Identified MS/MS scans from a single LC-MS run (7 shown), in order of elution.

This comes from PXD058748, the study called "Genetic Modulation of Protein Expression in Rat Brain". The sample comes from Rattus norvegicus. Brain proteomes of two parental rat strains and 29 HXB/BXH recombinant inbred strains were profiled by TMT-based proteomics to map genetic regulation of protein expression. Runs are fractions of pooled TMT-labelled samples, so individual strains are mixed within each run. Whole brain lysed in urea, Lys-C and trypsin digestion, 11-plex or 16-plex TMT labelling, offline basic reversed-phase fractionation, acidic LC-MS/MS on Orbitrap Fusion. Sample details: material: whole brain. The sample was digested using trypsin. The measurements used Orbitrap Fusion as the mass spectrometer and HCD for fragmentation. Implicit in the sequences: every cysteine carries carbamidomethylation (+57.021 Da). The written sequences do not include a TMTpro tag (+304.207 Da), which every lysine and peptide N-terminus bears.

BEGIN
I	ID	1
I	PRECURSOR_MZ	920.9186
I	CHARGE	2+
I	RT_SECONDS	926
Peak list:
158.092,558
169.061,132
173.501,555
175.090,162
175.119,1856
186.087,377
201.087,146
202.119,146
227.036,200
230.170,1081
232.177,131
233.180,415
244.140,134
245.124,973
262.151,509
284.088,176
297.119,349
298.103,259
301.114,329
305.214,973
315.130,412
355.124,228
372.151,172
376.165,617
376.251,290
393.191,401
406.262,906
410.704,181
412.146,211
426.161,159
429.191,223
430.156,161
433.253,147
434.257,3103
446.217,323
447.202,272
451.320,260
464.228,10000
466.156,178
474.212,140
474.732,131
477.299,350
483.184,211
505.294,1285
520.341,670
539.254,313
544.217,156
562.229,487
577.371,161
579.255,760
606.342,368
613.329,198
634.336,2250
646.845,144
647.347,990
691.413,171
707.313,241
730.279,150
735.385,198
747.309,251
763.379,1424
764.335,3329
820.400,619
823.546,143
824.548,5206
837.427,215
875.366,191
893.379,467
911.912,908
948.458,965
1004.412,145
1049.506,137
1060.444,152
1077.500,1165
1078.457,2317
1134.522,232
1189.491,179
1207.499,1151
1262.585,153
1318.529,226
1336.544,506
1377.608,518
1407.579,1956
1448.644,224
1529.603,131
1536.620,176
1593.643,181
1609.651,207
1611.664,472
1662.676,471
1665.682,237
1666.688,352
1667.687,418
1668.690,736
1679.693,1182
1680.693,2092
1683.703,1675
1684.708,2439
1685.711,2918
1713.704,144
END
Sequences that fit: {"EAEEGQEGQDAMSR": "99%"}
Peaks accounted for:
158.092	y1-17
175.119	y1
186.087	internal GQ
201.087	internal AE
244.140	y2-18
245.124	y2-17
262.151	y2
297.119	internal EGQ-18
301.114	internal GQD
305.214	whole tag
315.130	internal EGQ
372.151	internal GQEG
376.165	y3-17
393.191	y3
406.262	a1
430.156	internal EGQD
434.257	b1
446.217	y4-18
447.202	y4-17
464.228	y4
477.299	a2
505.294	b2
562.229	y5-17
579.255	y5
606.342	a3
634.336	b3
707.313	y6
735.385	a4
747.309	y7-17
763.379	b4
764.335	y7
820.400	b5
875.366	y8-18
893.379	y8
911.912	prec-18^2
948.458	b6
1004.412	y9-17
1049.506	a7
1060.444	y10-18
1077.500	b7
1078.457	y10
1134.522	b8
1189.491	y11-18
1207.499	y11
1262.585	b9
1318.529	y12-18
1336.544	y12
1377.608	b10
1407.579	y13
1448.644	b11

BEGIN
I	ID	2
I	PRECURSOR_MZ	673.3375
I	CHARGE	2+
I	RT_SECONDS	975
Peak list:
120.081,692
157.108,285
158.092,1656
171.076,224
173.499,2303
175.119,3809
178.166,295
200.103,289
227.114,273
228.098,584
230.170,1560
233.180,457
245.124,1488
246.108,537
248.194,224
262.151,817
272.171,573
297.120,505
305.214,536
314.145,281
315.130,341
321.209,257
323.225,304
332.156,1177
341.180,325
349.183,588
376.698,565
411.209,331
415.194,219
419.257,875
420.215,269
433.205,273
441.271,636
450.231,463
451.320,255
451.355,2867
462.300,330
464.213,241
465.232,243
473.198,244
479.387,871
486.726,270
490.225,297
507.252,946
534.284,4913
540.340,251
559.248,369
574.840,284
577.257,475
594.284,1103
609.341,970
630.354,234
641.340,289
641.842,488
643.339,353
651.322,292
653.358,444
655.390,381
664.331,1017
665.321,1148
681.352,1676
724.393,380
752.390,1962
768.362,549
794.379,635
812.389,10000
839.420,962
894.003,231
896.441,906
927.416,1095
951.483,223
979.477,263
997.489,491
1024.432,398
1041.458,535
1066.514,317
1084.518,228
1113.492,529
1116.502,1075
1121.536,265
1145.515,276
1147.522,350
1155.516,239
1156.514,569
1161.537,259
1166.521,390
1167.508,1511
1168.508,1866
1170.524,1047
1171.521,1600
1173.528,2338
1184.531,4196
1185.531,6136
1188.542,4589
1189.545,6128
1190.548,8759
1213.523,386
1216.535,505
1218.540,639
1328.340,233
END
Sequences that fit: {"NDFASGTSSR": "99%"}
Peaks accounted for:
120.081	imm(F)
157.108	y1-18
158.092	y1-17
175.119	y1
228.098	internal SGT-18
245.124	y2-17
246.108	internal SGT
262.151	y2
305.214	whole tag
332.156	y3-17
349.183	y3
419.257	b1
433.205	y4-17
450.231	y4
464.213	y9^2
490.225	y5-17
507.252	y5
534.284	b2
577.257	y6-17
594.284	y6
653.358	a3
664.331	prec-18^2
665.321	y7
681.352	b3
724.393	a4
752.390	b4
794.379	y8-18
812.389	y8
839.420	b5
896.441	b6
927.416	y9
979.477	b7-18
997.489	b7
1066.514	b8-18
1084.518	b8

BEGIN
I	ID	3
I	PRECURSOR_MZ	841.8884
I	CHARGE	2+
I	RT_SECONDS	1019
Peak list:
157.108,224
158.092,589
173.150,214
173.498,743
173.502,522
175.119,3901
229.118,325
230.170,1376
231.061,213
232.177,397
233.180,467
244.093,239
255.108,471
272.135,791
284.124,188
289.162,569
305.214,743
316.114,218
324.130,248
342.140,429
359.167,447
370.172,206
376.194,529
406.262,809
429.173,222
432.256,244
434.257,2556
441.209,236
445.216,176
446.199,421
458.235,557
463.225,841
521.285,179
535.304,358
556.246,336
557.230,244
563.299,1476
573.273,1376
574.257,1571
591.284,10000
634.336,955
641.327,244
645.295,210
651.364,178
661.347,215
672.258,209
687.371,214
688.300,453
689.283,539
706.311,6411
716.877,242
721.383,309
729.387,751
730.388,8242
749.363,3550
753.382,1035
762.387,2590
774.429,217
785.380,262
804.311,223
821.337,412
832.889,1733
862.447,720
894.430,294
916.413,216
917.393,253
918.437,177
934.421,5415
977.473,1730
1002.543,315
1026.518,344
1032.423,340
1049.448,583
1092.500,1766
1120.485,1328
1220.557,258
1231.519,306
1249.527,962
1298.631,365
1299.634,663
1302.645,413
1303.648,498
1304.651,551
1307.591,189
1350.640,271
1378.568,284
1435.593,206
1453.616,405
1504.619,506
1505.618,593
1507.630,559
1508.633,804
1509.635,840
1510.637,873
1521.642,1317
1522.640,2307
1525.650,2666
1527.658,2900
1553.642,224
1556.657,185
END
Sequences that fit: {"EEADLDDQSSNR": "99%"}
Peaks accounted for:
157.108	y1-18
158.092	y1-17
175.119	y1
229.118	internal DL
231.061	internal DD
244.093	internal DQ
272.135	y2-17
289.162	y2
305.214	whole tag
316.114	internal EAD
359.167	y3-17
376.194	y3
406.262	a1
434.257	b1
445.216	y4-18
446.199	y4-17
463.225	y4
535.304	a2
563.299	b2
573.273	y5-18
574.257	y5-17
591.284	y5
634.336	b3
688.300	y6-18
689.283	y6-17
706.311	y6
749.363	b4
804.311	y7-17
821.337	y7
832.889	prec-18^2
862.447	b5
916.413	y8-18
917.393	y8-17
934.421	y8
977.473	b6
1032.423	y9-17
1049.448	y9
1092.500	b7
1120.485	y10
1220.557	b8
1231.519	y11-18
1249.527	y11
1307.591	b9

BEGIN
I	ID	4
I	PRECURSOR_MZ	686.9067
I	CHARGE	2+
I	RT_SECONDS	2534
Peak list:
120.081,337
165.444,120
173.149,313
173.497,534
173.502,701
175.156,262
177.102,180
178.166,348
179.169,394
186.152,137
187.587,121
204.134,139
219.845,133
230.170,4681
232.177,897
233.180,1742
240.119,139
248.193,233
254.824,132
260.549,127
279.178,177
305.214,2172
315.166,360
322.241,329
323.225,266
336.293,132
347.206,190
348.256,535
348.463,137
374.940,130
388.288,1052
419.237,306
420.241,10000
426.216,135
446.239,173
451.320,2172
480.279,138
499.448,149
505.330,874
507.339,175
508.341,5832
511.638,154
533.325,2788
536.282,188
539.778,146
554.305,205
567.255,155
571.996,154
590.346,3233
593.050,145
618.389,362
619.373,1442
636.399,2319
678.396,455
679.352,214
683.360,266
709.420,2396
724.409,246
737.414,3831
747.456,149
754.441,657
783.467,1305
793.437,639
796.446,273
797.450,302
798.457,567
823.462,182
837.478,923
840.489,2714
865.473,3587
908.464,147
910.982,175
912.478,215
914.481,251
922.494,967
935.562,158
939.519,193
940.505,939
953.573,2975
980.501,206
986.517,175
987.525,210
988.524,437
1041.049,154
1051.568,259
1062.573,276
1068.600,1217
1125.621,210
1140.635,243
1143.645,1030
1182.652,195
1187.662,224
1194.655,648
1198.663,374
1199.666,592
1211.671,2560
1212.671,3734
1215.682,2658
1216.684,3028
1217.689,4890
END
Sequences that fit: {"DLGFQGK": "99%"}
Peaks accounted for:
120.081	imm(F)
305.214	whole tag
420.241	b1
446.239	internal LGFQ
451.320	y1
505.330	a2
508.341	y2
533.325	b2
590.346	b3
618.389	y3-18
619.373	y3-17
636.399	y3
678.396	prec-17^2
709.420	a4
737.414	b4
783.467	y4
823.462	y5-17
837.478	a5
840.489	y5
865.473	b5
922.494	b6
953.573	y6

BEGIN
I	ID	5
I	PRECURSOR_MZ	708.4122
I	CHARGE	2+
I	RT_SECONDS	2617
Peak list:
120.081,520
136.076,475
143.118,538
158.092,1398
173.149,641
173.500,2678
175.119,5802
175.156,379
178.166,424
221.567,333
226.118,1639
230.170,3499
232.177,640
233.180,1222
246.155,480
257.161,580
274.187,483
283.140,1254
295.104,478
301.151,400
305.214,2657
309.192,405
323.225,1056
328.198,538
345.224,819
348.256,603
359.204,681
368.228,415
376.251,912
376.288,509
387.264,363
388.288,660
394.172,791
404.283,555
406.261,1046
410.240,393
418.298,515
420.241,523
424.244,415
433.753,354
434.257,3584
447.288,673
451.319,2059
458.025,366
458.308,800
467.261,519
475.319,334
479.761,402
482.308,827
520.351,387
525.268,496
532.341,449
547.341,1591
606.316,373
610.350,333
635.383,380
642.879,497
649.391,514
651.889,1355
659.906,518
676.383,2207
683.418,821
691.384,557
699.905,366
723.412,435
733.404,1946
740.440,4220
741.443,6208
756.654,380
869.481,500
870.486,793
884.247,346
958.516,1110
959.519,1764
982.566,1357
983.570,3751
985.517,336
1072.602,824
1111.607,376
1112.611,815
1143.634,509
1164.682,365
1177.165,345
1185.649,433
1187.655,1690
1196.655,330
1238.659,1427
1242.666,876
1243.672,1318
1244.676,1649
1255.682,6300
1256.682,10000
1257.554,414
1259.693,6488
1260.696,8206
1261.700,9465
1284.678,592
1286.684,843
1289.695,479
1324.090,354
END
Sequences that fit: {"ELEGPQIAVR": "99%"}
Peaks accounted for:
158.092	y1-17
175.119	y1
257.161	y2-17
274.187	y2
283.140	internal GPQ
305.214	whole tag
328.198	y3-17
345.224	y3
406.261	a1
410.240	internal PQIA
434.257	b1
458.308	y4
547.341	b2
676.383	b3
683.418	y6
699.905	prec-17^2
723.412	y7-17
733.404	b4
740.440	y7
869.481	y8
958.516	b6
982.566	y9

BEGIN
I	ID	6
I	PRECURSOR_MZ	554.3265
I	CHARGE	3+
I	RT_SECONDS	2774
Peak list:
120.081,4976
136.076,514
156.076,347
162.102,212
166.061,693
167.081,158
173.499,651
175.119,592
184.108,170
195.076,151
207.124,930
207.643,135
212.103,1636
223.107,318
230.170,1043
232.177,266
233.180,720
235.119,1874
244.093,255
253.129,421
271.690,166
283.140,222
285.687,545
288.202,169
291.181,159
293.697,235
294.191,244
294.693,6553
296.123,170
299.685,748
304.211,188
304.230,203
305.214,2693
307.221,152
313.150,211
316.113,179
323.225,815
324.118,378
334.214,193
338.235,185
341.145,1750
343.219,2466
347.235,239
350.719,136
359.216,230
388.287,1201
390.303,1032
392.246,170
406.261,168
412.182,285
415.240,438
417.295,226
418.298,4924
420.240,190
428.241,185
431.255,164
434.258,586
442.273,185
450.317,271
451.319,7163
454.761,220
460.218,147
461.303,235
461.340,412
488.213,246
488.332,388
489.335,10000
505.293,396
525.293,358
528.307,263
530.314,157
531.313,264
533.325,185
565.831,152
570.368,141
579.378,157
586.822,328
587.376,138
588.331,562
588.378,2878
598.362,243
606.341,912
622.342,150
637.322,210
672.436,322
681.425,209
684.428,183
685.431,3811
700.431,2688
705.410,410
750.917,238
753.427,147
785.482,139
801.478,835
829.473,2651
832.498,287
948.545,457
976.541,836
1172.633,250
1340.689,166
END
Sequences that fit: {"LAPNEFPHK": "99%"}
Peaks accounted for:
120.081	imm(F)
184.108	internal PN-28
207.124	internal PH-28
212.103	internal PN
235.119	internal PH
244.093	internal NE
283.140	internal APN
294.693	y2^2
305.214	whole tag
341.145	internal PNE
343.219	y3^2
390.303	a1
412.182	internal APNE
418.298	b1
451.319	y1
461.340	a2
488.213	internal PNEF
489.335	b2
570.368	y2-18
586.822	y7^2
588.378	y2
622.342	y8^2
672.436	a4
685.431	y3
700.431	b4
801.478	a5
829.473	b5
832.498	y4
948.545	a6
976.541	b6
1172.633	y7

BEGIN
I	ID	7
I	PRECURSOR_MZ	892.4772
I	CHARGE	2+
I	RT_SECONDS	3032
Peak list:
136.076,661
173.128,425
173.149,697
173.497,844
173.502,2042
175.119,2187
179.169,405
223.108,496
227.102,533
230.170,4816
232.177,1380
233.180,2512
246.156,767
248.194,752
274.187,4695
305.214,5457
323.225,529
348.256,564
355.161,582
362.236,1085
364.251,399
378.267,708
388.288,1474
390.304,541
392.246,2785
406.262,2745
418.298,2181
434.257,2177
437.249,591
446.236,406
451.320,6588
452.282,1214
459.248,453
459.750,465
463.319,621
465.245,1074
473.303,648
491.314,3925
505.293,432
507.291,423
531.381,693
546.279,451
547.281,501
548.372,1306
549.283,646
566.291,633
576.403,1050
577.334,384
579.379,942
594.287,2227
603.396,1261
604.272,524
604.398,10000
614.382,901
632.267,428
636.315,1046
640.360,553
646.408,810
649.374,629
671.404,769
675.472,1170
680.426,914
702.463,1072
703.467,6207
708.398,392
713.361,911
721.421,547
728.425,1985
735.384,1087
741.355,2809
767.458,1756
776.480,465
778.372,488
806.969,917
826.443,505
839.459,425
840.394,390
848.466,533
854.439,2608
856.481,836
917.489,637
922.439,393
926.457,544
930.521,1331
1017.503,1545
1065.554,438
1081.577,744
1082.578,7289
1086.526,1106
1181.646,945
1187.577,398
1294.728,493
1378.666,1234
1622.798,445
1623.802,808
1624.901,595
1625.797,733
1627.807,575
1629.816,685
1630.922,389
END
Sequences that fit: {"CEFIYSTQK": "99%"}
Peaks accounted for:
136.076	imm(Y)
305.214	whole tag
437.249	a1
451.320	y1
465.245	b1
566.291	a2
579.379	y2
594.287	b2
680.426	y3
713.361	a3
741.355	b3
767.458	y4
826.443	a4
854.439	b4
930.521	y5
1017.503	b5
1086.526	b6-18
1187.577	b7-18